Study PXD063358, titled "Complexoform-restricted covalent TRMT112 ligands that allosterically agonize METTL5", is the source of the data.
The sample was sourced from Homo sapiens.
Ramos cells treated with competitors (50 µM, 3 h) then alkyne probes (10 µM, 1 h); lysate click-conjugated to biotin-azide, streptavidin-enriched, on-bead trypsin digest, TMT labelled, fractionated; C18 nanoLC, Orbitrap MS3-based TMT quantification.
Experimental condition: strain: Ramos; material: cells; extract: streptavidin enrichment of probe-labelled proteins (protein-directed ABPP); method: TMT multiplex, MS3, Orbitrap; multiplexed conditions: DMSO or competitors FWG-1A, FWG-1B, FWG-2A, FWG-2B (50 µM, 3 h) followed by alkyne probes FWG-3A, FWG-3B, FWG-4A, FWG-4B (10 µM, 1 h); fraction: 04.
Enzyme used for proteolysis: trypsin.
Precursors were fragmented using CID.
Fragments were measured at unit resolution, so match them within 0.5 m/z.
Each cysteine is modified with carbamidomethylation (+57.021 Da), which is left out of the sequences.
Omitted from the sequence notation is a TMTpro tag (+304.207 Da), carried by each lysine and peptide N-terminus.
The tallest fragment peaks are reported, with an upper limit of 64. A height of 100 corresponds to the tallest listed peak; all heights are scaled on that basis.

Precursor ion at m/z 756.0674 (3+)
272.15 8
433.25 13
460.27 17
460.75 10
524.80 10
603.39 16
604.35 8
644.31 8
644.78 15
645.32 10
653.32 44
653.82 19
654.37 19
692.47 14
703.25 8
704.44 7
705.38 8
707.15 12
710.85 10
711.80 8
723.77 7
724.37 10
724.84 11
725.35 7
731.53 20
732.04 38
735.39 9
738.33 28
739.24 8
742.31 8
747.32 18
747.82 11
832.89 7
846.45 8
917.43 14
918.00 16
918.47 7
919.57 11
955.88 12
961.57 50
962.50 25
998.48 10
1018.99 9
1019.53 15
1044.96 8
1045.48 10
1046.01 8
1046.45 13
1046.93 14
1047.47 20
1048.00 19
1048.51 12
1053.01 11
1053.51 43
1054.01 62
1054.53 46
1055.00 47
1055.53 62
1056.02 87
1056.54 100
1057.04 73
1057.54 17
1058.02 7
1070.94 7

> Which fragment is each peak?
272.15 -> y2, 919.57 -> y5, 460.27 -> y5(2+), 524.80 -> y6(2+), 653.32 -> y8(2+), 710.85 -> y9(2+), 832.89 -> y11(2+), 917.43 -> y13(2+), 433.25 -> b1, 603.39 -> b3, 846.45 -> b5, 961.57 -> b6, 998.48 -> b12(2+), 1046.93 -> b13(2+), 604.35 -> b3 isotope, 962.50 -> b6 isotope

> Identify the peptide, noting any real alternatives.
1) QGINEDQEESQKPR [near certain]

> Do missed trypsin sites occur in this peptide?
Zero missed sites.